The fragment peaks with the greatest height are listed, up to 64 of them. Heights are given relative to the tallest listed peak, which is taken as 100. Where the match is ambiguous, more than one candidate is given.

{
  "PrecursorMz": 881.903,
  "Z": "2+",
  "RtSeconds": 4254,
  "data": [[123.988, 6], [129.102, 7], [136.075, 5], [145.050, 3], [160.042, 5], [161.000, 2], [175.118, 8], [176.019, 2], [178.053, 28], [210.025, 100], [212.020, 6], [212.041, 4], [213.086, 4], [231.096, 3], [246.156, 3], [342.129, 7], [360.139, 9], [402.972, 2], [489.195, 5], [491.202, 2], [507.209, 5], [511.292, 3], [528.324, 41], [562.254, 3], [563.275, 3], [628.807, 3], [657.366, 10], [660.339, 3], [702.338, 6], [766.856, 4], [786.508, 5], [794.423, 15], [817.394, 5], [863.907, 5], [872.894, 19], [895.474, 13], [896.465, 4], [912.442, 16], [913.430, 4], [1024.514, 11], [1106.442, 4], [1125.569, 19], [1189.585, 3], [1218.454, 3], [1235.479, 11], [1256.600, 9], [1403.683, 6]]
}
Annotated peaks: 175.12 is y(1) +R; 246.16 is y(2) +A; 528.32 is y(5) +PGK; 657.37 is y(6) +E; 794.42 is y(7) +H; 895.47 is y(8) +T; 1024.51 is y(9) +E; 1125.57 is y(10) +T; 563.28 is y(10)(2+); 1256.60 is y(11) +M; 628.81 is y(11)(2+); 1403.68 is y(12) +F; 702.34 is y(12)(2+); 766.86 is y(13)(2+) +E; 817.39 is y(14)(2+) +T; 231.10 is b(2) +ET; 360.14 is b(3) +E; 507.21 is b(4) +F; 1106.44 is b(9); 1235.48 is b(10) +E; 511.29 is y(5)-NH3; 213.09 is b(2)-H2O; 342.13 is b(3)-H2O; 489.20 is b(4)-H2O; 872.89 is parent-H2O(2+)
Candidate sequences:
- ETEFMTETHEPGKAR 0.99
Modifications: none
Elemental formula: C74H115N21O27S
Matched intensity: 51%
Bonds covered: 12 of 14
Protein: Oleosin 20.3 kDa (OL2, Q42431)
Species: Arabidopsis thaliana
Precursor neutral mass: 1761.791 Da

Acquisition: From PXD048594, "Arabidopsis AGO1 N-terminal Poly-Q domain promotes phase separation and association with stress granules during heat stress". The sample originates from Arabidopsis thaliana. Recorded for this sample: material: seedlings, GFP immunoprecipitate. The protein sample was treated with trypsin for digestion. Instrument used: Q Exactive Plus.